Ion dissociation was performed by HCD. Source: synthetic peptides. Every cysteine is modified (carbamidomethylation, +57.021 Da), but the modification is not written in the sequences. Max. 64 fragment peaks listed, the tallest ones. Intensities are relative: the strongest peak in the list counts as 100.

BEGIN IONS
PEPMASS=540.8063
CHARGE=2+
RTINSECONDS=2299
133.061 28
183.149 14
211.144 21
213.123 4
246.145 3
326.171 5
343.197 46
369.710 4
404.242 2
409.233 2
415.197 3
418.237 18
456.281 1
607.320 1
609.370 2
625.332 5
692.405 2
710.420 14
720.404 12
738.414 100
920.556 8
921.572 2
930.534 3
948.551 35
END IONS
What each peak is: y1 133.061 | PL-CO internal 183.149 | PL internal 211.144 | y2 246.145 | y3-NH3 326.171 | y3 343.197 | b6^2 369.710 | b7-H2O^2 409.233 | b3 415.197 | b7^2 418.237 | y4 456.281 | b5-H2O 607.320 | b5 625.332 | a6 710.420 | b6-H2O 720.404 | b6 738.414 | a8 920.556 | b8-H2O 930.534 | b8 948.551
ID: EERPLIPIN
ID confidence: confident, 99%
Modified residues: none; Monoisotopic mass: 1079.5975 Da; Precursor error: +0.5 ppm; Share of listed intensity explained: 96%; Order not shown by the fragments: E1-R3, P4-L5